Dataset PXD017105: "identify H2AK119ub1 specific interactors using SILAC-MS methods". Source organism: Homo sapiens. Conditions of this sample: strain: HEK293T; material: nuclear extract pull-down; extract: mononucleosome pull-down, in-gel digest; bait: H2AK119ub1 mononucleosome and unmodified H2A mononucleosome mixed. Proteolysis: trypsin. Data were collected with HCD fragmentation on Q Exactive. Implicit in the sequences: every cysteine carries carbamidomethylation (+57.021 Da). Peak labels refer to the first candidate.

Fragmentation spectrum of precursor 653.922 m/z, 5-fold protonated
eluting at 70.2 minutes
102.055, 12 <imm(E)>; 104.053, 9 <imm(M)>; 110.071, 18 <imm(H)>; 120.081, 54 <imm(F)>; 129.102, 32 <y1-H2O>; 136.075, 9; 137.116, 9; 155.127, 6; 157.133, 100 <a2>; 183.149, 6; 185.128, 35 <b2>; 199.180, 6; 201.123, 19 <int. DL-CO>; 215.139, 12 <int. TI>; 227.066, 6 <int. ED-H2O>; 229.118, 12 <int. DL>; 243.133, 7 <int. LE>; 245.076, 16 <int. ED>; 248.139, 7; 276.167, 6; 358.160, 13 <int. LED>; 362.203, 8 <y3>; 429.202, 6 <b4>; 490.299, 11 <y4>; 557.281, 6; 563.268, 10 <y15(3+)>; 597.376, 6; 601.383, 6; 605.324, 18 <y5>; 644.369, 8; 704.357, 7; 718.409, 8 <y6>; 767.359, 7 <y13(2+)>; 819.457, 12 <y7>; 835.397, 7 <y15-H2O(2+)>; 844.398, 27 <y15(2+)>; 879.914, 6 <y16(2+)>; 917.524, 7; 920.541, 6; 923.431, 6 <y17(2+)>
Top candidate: ALEDLVDFKELFSAPGHTEESMTIDKNTK
Assignment confidence: 90%
Formula: C143H225N35O50S | Theoretical neutral mass: 3264.5860 Da | Intensity explained: 83% | Backbone bonds with an ion: 11 of 28 | Source protein: Proliferation marker protein Ki-67 (MKI67, P46013) | Order not shown by the fragments: A1-L2, E3-D4, L5-F12, P15-G16, H17-M22, N27-K29